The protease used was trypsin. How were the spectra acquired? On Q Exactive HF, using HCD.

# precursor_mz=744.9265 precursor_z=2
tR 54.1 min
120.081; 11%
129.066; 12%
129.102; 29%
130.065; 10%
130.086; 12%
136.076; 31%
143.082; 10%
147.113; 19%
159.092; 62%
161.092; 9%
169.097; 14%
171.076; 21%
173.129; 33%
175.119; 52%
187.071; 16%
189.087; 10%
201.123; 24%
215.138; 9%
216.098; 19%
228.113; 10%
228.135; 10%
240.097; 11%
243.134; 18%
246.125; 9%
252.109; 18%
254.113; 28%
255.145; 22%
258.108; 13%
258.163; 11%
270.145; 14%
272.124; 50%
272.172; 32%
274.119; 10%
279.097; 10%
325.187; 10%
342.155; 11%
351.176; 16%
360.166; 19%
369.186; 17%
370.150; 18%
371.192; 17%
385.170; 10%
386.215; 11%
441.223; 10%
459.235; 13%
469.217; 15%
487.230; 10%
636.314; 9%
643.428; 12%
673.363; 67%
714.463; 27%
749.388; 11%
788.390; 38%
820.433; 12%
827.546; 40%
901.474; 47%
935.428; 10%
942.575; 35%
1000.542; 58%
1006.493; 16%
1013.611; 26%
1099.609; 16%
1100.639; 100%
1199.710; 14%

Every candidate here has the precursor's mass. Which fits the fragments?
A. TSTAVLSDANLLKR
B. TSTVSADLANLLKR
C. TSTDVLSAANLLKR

It's B: TSTVSADLANLLKR. Per candidate, the matched b and y ions number 5 for A, 9 for B and 5 for C.

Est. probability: 99%
Annotated peaks: 175.12 y1; 643.43 y5; 714.46 y6; 827.55 y7; 942.58 y8; 1013.61 y9; 1100.64 y10; 1199.71 y11; 189.09 b2; 171.08 b2-H2O; 272.12 b3-H2O; 371.19 b4-H2O; 161.09 a2
Looks chimeric with: GGSWVVIDSSINPR, 2+, precursor 743.89. Ions: 272.17 y2; 386.22 y3; 487.23 b5; 673.36 y6; 788.39 y7; 901.47 y8; 1000.54 y9; 1099.61 y10